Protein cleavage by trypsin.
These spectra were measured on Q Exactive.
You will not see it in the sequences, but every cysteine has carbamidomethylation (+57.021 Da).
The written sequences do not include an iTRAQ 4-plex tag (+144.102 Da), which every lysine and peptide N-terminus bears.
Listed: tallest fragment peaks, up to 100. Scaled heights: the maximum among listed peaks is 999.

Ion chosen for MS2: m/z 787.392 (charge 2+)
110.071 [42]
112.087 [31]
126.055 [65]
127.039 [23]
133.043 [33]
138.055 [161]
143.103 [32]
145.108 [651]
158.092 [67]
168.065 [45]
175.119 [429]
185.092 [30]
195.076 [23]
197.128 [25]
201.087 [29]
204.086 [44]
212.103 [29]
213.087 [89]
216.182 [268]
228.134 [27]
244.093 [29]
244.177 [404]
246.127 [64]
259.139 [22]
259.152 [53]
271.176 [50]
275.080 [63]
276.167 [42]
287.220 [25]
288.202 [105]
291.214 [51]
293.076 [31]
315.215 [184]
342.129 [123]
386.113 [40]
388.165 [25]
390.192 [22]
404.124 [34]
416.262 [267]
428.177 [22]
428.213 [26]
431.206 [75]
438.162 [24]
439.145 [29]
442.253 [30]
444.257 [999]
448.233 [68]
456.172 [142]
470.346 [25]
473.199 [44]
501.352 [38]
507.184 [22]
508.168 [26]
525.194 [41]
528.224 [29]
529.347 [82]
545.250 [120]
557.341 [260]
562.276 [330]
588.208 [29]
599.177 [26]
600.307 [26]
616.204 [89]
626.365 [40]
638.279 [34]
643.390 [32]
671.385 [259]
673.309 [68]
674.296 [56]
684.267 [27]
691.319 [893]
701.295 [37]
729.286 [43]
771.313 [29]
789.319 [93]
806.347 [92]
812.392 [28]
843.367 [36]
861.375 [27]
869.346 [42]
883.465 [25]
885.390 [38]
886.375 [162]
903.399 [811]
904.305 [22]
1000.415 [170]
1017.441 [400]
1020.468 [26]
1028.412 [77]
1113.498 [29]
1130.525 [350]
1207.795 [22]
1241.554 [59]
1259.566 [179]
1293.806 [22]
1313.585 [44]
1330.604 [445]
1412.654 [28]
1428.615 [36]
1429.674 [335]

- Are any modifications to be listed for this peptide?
  No, nothing to report.

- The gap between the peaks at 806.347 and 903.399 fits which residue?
  Subtraction gives 97.052, which matches the residue mass of proline (P) (97.053).

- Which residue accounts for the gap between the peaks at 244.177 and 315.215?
  The distance between the peaks is 71.038, which fits the residue mass of alanine (A), 71.037.

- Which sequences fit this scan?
  VAELNPDENCIR
ID confidence: very high, 99%

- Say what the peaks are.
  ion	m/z
immonium R-NH3	112.087
immonium C(cam)	133.043
whole tag	145.108
y1-NH3	158.092
y1	175.119
internal PD-CO	185.092
internal AE	201.087
internal NP	212.103
internal PD	213.087
a1	216.182
internal LN	228.134
internal EN	244.093
b1	244.177
y2-NH3	271.176
internal NC	275.080
a2	287.220
y2	288.202
b2	315.215
internal PDE	342.129
internal ENC-H2O	386.113
internal NCI	388.165
internal ENC	404.124
a3	416.262
internal AELN	428.213
y3-NH3	431.206
b3	444.257
y3	448.233
internal NPDE	456.172
a4	529.347
y4-NH3	545.250
b4	557.341
y4	562.276
internal PDENC	616.204
a5	643.390
b5	671.385
y5-H2O	673.309
y5-NH3	674.296
y5	691.319
internal PDENCI	729.286
y6-NH3	789.319
y6	806.347
b7	883.465
y7-H2O	885.390
y7-NH3	886.375
y7	903.399
y8-NH3	1000.415
y8	1017.441
y9-NH3	1113.498
y9	1130.525
y10-H2O	1241.554
y10	1259.566
y11-NH3	1313.585
y11	1330.604

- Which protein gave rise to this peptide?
  Sulfide:quinone oxidoreductase, mitochondrial (Sqor, Q9R112), residues 118 to 129.

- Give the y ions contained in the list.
  y1, y2, y3, y4, y5, y6, y7, y8, y9, y10 and y11.